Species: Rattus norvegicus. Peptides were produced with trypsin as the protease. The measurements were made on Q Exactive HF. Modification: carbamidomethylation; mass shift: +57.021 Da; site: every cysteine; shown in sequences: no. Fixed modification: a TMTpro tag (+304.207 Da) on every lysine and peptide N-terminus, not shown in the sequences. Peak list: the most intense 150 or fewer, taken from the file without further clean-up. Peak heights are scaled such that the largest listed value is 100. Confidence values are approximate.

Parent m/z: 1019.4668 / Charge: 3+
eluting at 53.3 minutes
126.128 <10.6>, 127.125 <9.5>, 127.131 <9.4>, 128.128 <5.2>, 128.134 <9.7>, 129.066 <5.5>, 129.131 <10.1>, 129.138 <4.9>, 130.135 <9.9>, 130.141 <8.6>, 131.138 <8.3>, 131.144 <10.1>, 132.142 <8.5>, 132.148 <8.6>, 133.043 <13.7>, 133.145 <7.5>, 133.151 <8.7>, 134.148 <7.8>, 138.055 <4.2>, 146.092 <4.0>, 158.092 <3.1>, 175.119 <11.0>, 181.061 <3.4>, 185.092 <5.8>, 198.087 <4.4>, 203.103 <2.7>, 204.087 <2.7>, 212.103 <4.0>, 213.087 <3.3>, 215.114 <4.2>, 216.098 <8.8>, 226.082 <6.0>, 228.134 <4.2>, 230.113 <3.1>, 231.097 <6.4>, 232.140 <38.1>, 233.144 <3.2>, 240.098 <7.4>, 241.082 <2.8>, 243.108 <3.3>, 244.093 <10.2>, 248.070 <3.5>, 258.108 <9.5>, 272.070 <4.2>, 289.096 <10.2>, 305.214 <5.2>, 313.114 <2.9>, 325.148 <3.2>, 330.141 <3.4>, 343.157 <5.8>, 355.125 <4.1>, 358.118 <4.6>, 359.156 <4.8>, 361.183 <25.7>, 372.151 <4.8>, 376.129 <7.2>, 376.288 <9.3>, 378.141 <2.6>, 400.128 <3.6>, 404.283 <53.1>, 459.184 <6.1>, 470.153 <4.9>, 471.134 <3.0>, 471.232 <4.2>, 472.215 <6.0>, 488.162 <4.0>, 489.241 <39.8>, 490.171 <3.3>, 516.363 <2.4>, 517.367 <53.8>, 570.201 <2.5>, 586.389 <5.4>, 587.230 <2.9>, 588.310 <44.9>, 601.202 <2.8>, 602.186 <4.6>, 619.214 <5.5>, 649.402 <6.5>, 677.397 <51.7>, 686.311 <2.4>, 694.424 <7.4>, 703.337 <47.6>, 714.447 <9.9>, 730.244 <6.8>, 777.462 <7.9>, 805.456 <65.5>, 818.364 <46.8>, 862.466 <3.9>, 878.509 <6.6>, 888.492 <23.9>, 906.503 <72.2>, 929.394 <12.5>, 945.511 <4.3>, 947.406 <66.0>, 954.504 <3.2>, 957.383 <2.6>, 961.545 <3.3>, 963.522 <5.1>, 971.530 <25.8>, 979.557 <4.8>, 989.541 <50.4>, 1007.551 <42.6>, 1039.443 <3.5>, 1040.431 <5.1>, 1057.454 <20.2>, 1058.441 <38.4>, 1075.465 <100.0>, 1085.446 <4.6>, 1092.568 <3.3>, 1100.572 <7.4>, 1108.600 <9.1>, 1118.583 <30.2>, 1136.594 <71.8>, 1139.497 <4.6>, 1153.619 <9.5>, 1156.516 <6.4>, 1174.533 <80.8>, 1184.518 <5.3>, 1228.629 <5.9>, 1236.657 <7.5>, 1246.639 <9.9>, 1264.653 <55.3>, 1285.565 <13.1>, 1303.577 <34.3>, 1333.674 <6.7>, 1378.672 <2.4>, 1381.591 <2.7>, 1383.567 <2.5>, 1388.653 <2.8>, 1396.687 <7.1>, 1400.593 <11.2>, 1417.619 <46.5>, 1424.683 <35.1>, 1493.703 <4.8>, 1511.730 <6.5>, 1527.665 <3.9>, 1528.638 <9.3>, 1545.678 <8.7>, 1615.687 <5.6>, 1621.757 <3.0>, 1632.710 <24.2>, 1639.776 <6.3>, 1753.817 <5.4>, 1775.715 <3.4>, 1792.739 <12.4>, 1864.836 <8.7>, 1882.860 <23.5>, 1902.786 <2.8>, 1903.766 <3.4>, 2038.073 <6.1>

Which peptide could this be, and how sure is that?
1. VLCQTTEQCSQNEVQEDDVQEGR, probability 99%

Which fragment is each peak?
1075.465 [y9]; 1174.533 [y10]; 906.503 [b5]; 1136.594 [b7]; 947.406 [y8]; 805.456 [b4]; 1264.653 [b8]; 517.367 [b2]; 404.283 [b1]; 677.397 [b3]; 989.541 [b6-H2O]; 703.337 [y6]; 818.364 [y7]; 1417.619 [y12]; 588.310 [y5]; 1007.551 [b6]; 489.241 [y4]; 1058.441 [y9-NH3]; 232.140 [y2]; 1424.683 [b9]; 1303.577 [y11]; 1118.583 [b7-H2O]; 361.183 [y3]; 1632.710 [y14]; 888.492 [b5-H2O]; 1882.860 [b13]; 1057.454 [y9-H2O]; 133.043 [imm(C(cam))]; 1285.565 [y11-H2O]; 929.394 [y8-H2O]; 1792.739 [y15]; 1400.593 [y12-NH3]; 175.119 [y1]; 126.128 [reporter ion]; 244.093 [internal NE]; 289.096 [internal CQ]; 131.144 [reporter ion]; 129.131 [reporter ion]; 130.135 [reporter ion]; 1246.639 [b8-H2O]; 128.134 [reporter ion]; 127.125 [reporter ion]; 258.108 [internal EQ]; 127.131 [reporter ion]; 376.288 [a1]; 1528.638 [y13-NH3]; 1108.600 [a7]; 216.098 [internal SQ]; 1864.836 [b13-H2O]; 1545.678 [y13]; 133.151 [reporter ion]; 130.141 [reporter ion]; 132.148 [reporter ion]; 132.142 [reporter ion]; 131.138 [reporter ion]; 777.462 [a4]; 134.148 [reporter ion]; 1236.657 [a8]; 133.145 [reporter ion]; 240.098 [internal EQ-H2O]; 376.129 [internal QCS]; 1396.687 [a9]; 878.509 [a5]; 649.402 [a3]; 1156.516 [y10-H2O]; 231.097 [internal TE]; 1639.776 [b11]; 459.184 [internal SQNE]; 472.215 [y4-NH3]; 226.082 [internal NE-H2O]; 185.092 [internal TT-H2O]; 1615.687 [y14-NH3]; 1753.817 [b12]; 305.214 [whole tag]; 128.128 [reporter ion]; 129.138 [reporter ion]; 372.151 [internal QNE]; 979.557 [a6]; 1493.703 [b10-H2O]; 359.156 [internal TEQ]; 358.118 [internal QCS-H2O]; 198.087 [internal SQ-H2O]; 215.114 [y2-NH3]; 471.232 [y4-H2O]; 228.134 [internal VQ]; 212.103 [internal QT-H2O]; 488.162 [internal QEDD]; 1527.665 [y13-H2O]; 248.070 [internal CS]; 1903.766 [y16-NH3]; 1775.715 [y15-NH3]; 330.141 [internal SQN]; 213.087 [internal TE-H2O]; 490.171 [internal CSQN]; 243.108 [internal QN]; 233.144 [y2 13C]; 158.092 [y1-NH3]; 230.113 [internal QT]; 1621.757 [b11-H2O]; 1902.786 [y16-H2O]; 203.103 [internal TT]; 686.311 [y6-NH3]

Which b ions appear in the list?
b1, b2, b3, b4, b5, b6, b7, b8, b9, b11, b12 and b13.

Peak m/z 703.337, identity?
m/z 703.337 is identified as y6, representing the last 6 residues (DVQEGR), charge 1+.

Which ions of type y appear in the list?
y1, y2, y3, y4, y5, y6, y7, y8, y9, y10, y11, y12, y13, y14 and y15.